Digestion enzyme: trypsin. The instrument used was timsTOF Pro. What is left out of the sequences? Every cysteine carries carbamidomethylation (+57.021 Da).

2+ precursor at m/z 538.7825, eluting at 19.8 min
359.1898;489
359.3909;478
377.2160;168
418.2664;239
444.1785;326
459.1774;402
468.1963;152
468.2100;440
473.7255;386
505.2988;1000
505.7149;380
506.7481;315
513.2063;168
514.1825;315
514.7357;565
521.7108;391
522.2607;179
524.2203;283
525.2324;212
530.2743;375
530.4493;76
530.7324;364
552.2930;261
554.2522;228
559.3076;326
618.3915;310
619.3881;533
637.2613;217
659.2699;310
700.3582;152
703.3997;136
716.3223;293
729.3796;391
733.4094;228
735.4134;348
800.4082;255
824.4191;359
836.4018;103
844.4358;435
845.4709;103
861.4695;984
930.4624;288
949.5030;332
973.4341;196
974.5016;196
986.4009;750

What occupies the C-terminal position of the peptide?
That is lysine (K).

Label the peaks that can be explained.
[(418.2664, "y4"), (505.2988, "y5 +S"), (733.4094, "y7 +DL"), (861.4695, "y8 +Q"), (930.4624, "b9"), (844.4358, "y8-NH3"), (554.2522, "b5-H2O"), (530.2743, "prec-NH3++")]

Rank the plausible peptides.
SQQDLSTGLK (very high)

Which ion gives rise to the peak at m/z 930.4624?
The ion b9 accounts for m/z 930.4624: the first 9 residues (SQQDLSTGL), charge 1+.

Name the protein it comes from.
Uncharacterized protein (SAMN05444388_101399, A0A1M6R1M9), residues 18 to 27.

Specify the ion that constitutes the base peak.
At m/z 505.2988: y5, corresponding to the last 5 residues (STGLK), charge 1+.